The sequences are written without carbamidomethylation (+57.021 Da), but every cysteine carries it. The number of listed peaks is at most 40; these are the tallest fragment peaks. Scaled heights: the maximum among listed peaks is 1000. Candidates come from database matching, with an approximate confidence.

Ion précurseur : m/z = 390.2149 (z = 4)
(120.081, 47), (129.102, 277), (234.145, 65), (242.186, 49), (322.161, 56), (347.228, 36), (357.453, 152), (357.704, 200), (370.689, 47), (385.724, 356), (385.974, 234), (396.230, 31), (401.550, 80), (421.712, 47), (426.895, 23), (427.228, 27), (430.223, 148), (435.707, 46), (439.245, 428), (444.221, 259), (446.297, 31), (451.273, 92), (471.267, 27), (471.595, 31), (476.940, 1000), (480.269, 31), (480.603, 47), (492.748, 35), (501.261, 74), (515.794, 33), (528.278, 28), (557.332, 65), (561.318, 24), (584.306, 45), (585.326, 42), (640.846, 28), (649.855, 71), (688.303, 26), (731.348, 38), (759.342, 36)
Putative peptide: KADDGRPFPQVIKS (prob. 0.99)
Modifications: none
Intensity explained: 16%
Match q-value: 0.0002
Protein match: Fructose-bisphosphate aldolase A (ALDOA, P04075)
Organism: Homo sapiens
Order not fixed by the main ion series: K1-R6, K13-S14
Peaks accounted for:
(120.081, 47) [imm(F)], (129.102, 277) [n/a], (234.145, 65) [y2], (242.186, 49) [n/a], (322.161, 56) [b6^2+], (347.228, 36) [y3], (357.453, 152) [n/a], (357.704, 200) [n/a], (370.689, 47) [b7^2+], (385.724, 356) [n/a], (385.974, 234) [n/a], (396.230, 31) [n/a], (401.550, 80) [n/a], (421.712, 47) [n/a], (426.895, 23) [n/a], (427.228, 27) [n/a], (430.223, 148) [n/a], (435.707, 46) [b8-NH3^2+], (439.245, 428) [n/a], (444.221, 259) [b8^2+], (446.297, 31) [y4], (451.273, 92) [n/a], (471.267, 27) [n/a], (471.595, 31) [n/a], (476.940, 1000) [n/a], (480.269, 31) [n/a], (480.603, 47) [n/a], (492.748, 35) [b9^2+], (501.261, 74) [n/a], (515.794, 33) [n/a], (528.278, 28) [n/a], (557.332, 65) [y5-NH3], (561.318, 24) [n/a], (584.306, 45) [n/a], (585.326, 42) [n/a], (640.846, 28) [n/a], (649.855, 71) [n/a], (688.303, 26) [n/a], (731.348, 38) [n/a], (759.342, 36) [n/a]

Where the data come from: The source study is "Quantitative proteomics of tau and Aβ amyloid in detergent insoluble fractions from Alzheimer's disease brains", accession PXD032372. The sample comes from Homo sapiens. Sample conditions: material: frontal cortex; clinical group: Alzheimer's disease. Protease used: Lys-N. Run on Orbitrap Eclipse, fragmented with HCD.